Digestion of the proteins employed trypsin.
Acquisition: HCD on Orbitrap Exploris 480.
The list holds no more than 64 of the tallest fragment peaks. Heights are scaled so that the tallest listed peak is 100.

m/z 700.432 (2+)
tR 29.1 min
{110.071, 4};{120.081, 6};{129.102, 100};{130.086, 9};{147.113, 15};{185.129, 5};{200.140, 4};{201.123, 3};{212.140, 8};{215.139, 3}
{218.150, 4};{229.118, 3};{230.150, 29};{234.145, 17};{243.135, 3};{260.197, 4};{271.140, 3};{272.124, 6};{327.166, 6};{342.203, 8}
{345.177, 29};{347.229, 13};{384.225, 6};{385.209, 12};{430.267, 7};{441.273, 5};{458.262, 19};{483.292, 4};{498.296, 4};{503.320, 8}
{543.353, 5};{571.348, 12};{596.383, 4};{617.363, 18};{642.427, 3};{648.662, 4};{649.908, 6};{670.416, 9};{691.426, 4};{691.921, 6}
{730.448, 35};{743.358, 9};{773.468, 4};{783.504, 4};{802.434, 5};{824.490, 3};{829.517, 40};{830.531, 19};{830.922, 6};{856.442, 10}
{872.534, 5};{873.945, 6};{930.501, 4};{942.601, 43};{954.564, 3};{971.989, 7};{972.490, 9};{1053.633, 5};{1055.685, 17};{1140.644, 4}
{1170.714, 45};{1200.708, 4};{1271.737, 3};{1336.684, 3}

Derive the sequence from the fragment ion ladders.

The neutral mass of the precursor (m/z 700.432, 2+) is 1398.849 Da.

In the y series, reading runs from the C-terminus and begins at water plus a proton (19.018):
y1 147.113: +128.095 = K
y2 234.145: +87.032 = S
y3 347.229: +113.084 = L/I
y ion 503.320: +156.091 = a gap consistent with R, or G + V
y ion 617.363: +114.043 = N
y ion 730.448: +113.085 = L/I
y ion 829.517: +99.069 = V
y ion 942.601: +113.084 = L/I
y ion 1055.685: +113.084 = L/I
y ion 1170.714: +115.029 = D
Between the last y ion and the whole peptide (MH+): 229.14 = a gap consistent with K + T

For the b series, read from the N-terminus and start from a proton (1.007):
b2 230.150: +229.143 = a gap consistent with K + T
b3 345.177: +115.027 = D
b4 458.262: +113.085 = L/I
b5 571.348: +113.086 = L/I
b6 670.416: +99.068 = V
b7 783.504: +113.088 = L/I
b9 954.564: +171.060 = a gap consistent with G + N
b10 1053.633: +99.069 = V
Step from the last b ion to MH+ less water: 328.21 = residues not identified by this step

Joining the ladders at b 954.564 and y 503.320: 57.02 = G

Reading, N- to C-terminus: [229.143 Da]DLLVLNGVLSK (unresolved stretches are given as masses). Leu and Ile weigh the same, so both are written L.

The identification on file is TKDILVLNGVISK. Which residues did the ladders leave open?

TK weighs 229.143, for the gap of 229.143.
Its calculated mass is 1398.845 Da, and the precursor gives 1398.849.

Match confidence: very high, 99%
Labelled peaks:
| m/z | ion |
|---|---|
| 129.102 | y1-H2O |
| 1170.714 | y11 |
| 942.601 | y9 |
| 829.517 | y8 |
| 730.448 | y7 |
| 230.150 | b2 |
| 345.177 | b3 |
| 458.262 | b4 |
| 617.363 | y6 |
| 234.145 | y2 |
| 1055.685 | y10 |
| 147.113 | y1 |
| 347.229 | y3 |
| 571.348 | b5 |
| 670.416 | b6 |
| 130.086 | y1-NH3 |
| 503.320 | y5 |
| 212.140 | b2-H2O |
| 342.203 | int(DIL) |
| 430.267 | a4 |
| 691.921 | p-NH3 2+ |
| 384.225 | int(VLNG) |
| 327.166 | b3-H2O |
| 649.908 | y12 2+ |
| 441.273 | int(DILV) |
| 543.353 | a5 |
| 1053.633 | b10 |
| 783.504 | b7 |
| 691.426 | p-H2O 2+ |
| 954.564 | b9 |
| 229.118 | int(DI) |
| 271.140 | int(NGV) |
| 201.123 | int(IS) |
Apparently also in the isolation window: KAIEEDGLPWSHVYNEKDVQEIAK, charge 4, m/z 700.36; its peaks: b2 200.140, y2 218.150, b7 743.358, y7 802.434, b8 856.442, y11 1336.684